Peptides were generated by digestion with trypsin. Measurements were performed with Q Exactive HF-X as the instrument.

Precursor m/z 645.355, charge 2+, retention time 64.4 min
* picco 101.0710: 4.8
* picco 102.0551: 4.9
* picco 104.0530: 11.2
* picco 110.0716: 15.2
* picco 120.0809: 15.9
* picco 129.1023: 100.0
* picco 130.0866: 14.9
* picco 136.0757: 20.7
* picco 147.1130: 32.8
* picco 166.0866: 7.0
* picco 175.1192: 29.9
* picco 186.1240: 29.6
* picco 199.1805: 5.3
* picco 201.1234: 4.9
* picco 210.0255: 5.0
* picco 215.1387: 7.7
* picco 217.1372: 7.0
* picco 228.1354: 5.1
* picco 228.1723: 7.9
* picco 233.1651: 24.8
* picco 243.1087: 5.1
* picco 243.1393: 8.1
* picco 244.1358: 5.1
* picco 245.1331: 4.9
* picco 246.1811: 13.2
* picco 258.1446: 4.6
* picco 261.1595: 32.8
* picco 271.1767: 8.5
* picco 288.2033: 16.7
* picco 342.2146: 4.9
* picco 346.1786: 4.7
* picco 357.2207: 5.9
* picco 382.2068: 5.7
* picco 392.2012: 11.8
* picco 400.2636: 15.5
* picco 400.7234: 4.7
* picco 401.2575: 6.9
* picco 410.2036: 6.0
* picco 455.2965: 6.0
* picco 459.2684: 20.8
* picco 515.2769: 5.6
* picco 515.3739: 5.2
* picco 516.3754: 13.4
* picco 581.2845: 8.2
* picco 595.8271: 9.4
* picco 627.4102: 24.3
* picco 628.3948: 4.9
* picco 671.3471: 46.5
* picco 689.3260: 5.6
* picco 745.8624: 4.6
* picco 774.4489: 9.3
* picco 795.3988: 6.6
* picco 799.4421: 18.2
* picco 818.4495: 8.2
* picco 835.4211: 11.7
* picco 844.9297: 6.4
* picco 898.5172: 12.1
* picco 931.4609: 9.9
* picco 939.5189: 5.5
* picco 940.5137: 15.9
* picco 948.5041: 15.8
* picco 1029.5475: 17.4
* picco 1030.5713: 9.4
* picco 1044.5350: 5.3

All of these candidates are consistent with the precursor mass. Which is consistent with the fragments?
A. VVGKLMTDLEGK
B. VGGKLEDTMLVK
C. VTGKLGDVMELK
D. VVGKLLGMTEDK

B
Compare the matched b and y ions: 3 for A, 9 for B, 4 for C and 2 for D.

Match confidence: high
What each peak is: 147.1130 y1; 246.1811 y2; 835.4211 y7; 948.5041 y8; 595.8271 y11^2; 342.2146 b4; 455.2965 b5; 931.4609 b9; 1044.5350 b10; 130.0866 y1-NH3; 228.1723 y2-H2O; 392.2012 b8-NH3^2; 129.1023 a2; 186.1240 a3; 346.1786 internal TML; 102.0551 Imm-E; 104.0530 Imm-M